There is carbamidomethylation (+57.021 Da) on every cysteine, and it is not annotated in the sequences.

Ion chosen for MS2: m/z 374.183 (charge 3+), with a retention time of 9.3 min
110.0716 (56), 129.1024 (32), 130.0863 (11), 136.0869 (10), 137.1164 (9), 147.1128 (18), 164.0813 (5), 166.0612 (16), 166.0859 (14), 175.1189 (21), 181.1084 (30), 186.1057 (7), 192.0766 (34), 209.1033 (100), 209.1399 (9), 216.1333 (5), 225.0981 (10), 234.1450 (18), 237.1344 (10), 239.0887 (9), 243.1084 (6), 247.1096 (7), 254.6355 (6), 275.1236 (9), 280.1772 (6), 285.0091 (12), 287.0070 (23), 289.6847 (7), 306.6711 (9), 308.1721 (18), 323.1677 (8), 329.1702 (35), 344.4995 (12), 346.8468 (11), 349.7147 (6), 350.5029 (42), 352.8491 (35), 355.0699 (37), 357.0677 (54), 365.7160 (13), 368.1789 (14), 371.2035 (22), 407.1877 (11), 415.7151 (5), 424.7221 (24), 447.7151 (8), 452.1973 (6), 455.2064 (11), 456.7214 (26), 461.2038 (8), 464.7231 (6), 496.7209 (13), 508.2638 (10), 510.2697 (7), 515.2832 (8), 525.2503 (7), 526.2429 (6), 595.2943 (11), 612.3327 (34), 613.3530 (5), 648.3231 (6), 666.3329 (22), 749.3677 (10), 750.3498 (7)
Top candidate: AHVM[Oxidation]ASHHSK, probability 0.99
Calculated mass: 1119.5244 Da
Bonds covered: 9 of 9
Fragment annotation: imm H 110.07; y1-H2O 129.10; y1-NH3 130.09; y1 147.11; a2 181.11; y3 2+ 186.11; b2 209.10; int. HV-CO 209.14; y2-H2O 216.13; int. SH 225.10; y2 234.15; int. HV 237.13; int. VM[Oxidation] 247.11; y4 2+ 254.64; int. HH 275.12; a3 280.18; b3 308.17; y9 3+ 350.50; p-CH4SO 3+ 352.85; p-H2O 3+ 368.18; y3 371.20; y7 2+ 407.19; y8-CH4SO 2+ 424.72; y8-H2O 2+ 447.72; b4 455.21; y8 2+ 456.72; y4 508.26; y9 2+ 525.25; b5 526.24; y5 595.29; y6-H2O 648.32; y6 666.33; y7-CH4SO 749.37

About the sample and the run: Sample organism: Homo sapiens. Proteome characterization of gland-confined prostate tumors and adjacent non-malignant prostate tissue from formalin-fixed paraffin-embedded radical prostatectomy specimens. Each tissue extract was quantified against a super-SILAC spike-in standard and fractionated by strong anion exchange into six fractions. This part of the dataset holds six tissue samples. The sample: material: FFPE prostate tissue; extract: whole cell protein extract; method: super-SILAC spike-in, SAX fractionation, Q Exactive. Proteins were proteolysed with trypsin. The data were collected using HCD fragmentation.